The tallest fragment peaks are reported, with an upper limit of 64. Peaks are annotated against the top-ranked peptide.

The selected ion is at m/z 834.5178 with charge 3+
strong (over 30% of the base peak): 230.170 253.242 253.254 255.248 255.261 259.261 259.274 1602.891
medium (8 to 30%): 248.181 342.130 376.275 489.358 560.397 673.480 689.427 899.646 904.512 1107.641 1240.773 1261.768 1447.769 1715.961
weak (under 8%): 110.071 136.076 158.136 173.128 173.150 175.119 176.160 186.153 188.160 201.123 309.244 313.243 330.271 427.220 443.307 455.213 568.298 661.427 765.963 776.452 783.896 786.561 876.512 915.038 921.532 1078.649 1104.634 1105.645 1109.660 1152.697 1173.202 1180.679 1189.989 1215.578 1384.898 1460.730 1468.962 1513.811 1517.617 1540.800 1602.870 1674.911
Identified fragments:
| m/z | ion |
|---|---|
| 376.28 | y1 |
| 489.36 | y2 |
| 560.40 | y3 |
| 673.48 | y4 |
| 786.56 | y5 |
| 899.65 | y6 |
| 1240.77 | y9 |
| 201.12 | b2 |
| 689.43 | b4 |
| 776.45 | b5 |
| 904.51 | b6 |
| 1261.77 | b7 |
| 1602.89 | b10 |
| 1715.96 | b11 |
| 915.04 | b12 2+ |
| 173.13 | a2 |
| 661.43 | a4 |
| 876.51 | a6 |
| 342.13 | int(PED) |
| 455.21 | int(PEDL) |
| 568.30 | int(PEDLI) |
| 230.17 | tag ion |
Suggested sequence: SLMK(tmt)SQK(tmt)PEDLILALK(tmt)
Confidence: almost certain, 99%
Modified residues: a TMT 6/10/11-plex tag on K4, a TMT 6/10/11-plex tag on K7 and a TMT 6/10/11-plex tag on K16 | Calculated monoisotopic mass: 2500.5271 Da | Precursor mass error: +1.8 ppm | Cleavages seen: 11 of 15 | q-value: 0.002 | Source protein: Vitellogenin (MGAL_10B083961, A0A8B6F3S5) | Protein's organism: Mytilus galloprovincialis | Observed mass: 2500.532 Da | Residues the ladder does not order: S1-L2, M3-K4, P8-D10

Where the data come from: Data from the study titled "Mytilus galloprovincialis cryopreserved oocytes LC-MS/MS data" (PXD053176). The origin of the sample is Mytilus galloprovincialis. Conditions of this sample: material: oocytes; multiplexed conditions: seawater control, DMSO 1.5 M, ethylene glycol 1.5 M, each cryoprotectant with flash freezing or monitored slow freezing; fraction: 8. Enzyme used for proteolysis: trypsin. Run on LTQ Orbitrap Elite.